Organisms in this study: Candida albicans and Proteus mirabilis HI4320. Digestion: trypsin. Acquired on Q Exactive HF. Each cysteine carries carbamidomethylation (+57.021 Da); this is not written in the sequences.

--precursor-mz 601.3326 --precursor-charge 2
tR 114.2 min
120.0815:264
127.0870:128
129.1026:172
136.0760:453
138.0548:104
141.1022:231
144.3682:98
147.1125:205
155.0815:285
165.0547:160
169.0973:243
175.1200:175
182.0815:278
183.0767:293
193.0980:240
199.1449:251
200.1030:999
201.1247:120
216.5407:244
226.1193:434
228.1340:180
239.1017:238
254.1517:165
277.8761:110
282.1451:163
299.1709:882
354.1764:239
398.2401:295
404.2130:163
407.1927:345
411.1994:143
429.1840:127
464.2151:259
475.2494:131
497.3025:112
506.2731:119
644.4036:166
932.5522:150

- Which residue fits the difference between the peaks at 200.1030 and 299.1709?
  It works out to 99.0679, which fits valine (V) (residue mass 99.0684).

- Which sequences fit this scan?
  AQVVVLGAGPAGY
Posterior probability: 99%

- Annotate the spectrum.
  b2	200.1030
b3	299.1709
imm. Y	136.0760
internal AGP	226.1193
y4	407.1927
b4	398.2401
b2-NH3	183.0767
internal GP	155.0815
y1	182.0815
y5	464.2151
internal VV	199.1449
internal PA	169.0973
y2	239.1017
internal PA-CO	141.1022
internal QV	228.1340
b3-NH3	282.1451
internal GP-CO	127.0870
b5	497.3025

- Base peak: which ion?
  Ion b2 is the peak at m/z 200.1030: the first 2 residues (AQ), charge 1+.